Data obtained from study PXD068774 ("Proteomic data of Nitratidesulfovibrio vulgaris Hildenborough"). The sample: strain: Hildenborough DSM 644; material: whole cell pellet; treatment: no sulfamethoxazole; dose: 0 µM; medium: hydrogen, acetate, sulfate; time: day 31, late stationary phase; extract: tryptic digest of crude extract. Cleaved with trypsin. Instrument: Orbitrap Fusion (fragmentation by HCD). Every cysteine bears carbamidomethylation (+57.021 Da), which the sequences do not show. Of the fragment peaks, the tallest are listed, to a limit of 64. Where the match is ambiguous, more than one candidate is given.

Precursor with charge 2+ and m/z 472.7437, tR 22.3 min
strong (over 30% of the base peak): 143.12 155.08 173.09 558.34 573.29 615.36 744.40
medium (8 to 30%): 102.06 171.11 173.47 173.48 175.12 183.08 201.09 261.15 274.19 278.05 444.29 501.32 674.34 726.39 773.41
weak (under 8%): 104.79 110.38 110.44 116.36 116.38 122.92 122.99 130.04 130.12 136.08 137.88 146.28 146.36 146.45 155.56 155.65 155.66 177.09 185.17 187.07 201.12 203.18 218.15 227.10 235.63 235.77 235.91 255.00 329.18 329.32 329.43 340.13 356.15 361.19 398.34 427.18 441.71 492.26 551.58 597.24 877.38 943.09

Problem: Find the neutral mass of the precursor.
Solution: That works out to 943.473 Da: (m/z − 1.00728) × 2.

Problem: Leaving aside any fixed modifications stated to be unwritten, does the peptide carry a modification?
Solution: No reportable modification.

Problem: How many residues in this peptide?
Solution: Peptide length = 10 residues.

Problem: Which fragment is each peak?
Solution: y1 +R at 175.12; y2 +V at 274.19; y4 +GI at 444.29; y5 +G at 501.32; y6 +G at 558.34; y7 +G at 615.36; y8 +E at 744.40; b2 +EA at 201.09; y8-18 at 726.39; b2-18 at 183.08; a1 at 102.06; a2 at 173.09; GI-28 internal at 143.12; GI internal at 171.11; EG internal at 187.07

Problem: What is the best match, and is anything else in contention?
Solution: EAEGGGGIVR
Certainty: 99%

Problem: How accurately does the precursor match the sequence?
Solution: Calculated m/z 472.7434 implies an error of +0.6 ppm.

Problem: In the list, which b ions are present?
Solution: b2.

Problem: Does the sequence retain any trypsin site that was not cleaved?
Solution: None present.

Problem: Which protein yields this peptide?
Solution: Methyl-accepting chemotaxis protein, putative (DVU_2309, Q729P1), residues 484 to 493.